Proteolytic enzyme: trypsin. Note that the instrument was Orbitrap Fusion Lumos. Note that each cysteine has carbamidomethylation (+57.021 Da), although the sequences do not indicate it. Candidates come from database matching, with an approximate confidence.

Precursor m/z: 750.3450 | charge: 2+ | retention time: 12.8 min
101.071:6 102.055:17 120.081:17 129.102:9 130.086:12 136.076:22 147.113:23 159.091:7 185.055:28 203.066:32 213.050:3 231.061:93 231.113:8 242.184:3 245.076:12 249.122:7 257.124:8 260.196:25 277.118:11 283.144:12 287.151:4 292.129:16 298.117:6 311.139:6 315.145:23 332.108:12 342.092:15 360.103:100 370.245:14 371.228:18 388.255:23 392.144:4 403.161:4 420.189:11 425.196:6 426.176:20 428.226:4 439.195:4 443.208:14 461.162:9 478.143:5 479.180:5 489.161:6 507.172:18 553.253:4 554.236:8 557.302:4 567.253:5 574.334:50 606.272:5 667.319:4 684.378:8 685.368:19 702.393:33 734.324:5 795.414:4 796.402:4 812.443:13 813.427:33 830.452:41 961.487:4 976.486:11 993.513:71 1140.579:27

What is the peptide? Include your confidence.
DDEFYQQWQLK
Probability: 0.99

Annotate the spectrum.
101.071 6 Imm-Q
102.055 17 Imm-E
120.081 17 Imm-F
129.102 9 y1-18
130.086 12 y1-17
136.076 22 Imm-Y
147.113 23 y1
159.091 7 Imm-W
185.055 28 n/a
203.066 32 a2
213.050 3 b2-18
231.061 93 b2
231.113 8 n/a
242.184 3 y2-18
245.076 12 internal-DE
249.122 7 internal-EF-28
257.124 8 internal-QQ
260.196 25 y2
277.118 11 internal-EF
283.144 12 internal-FY-28
287.151 4 internal-QW-28
292.129 16 internal-YQ
298.117 6 n/a
311.139 6 internal-FY
315.145 23 internal-QW
332.108 12 a3
342.092 15 b3-18
360.103 100 b3
370.245 14 y3-18
371.228 18 y3-17
388.255 23 y3
392.144 4 internal-DEF
403.161 4 n/a
420.189 11 internal-YQQ
425.196 6 n/a
426.176 20 n/a
428.226 4 internal-WQL
439.195 4 internal-FYQ
443.208 14 n/a
461.162 9 n/a
478.143 5 n/a
479.180 5 a4
489.161 6 b4-18
507.172 18 b4
553.253 4 n/a
554.236 8 n/a
557.302 4 y4-17
567.253 5 internal-FYQQ
574.334 50 y4
606.272 5 n/a
667.319 4 n/a
684.378 8 n/a
685.368 19 y5-17
702.393 33 y5
734.324 5 n/a
795.414 4 n/a
796.402 4 n/a
812.443 13 n/a
813.427 33 y6-17
830.452 41 y6
961.487 4 n/a
976.486 11 y7-17
993.513 71 y7
1140.579 27 y8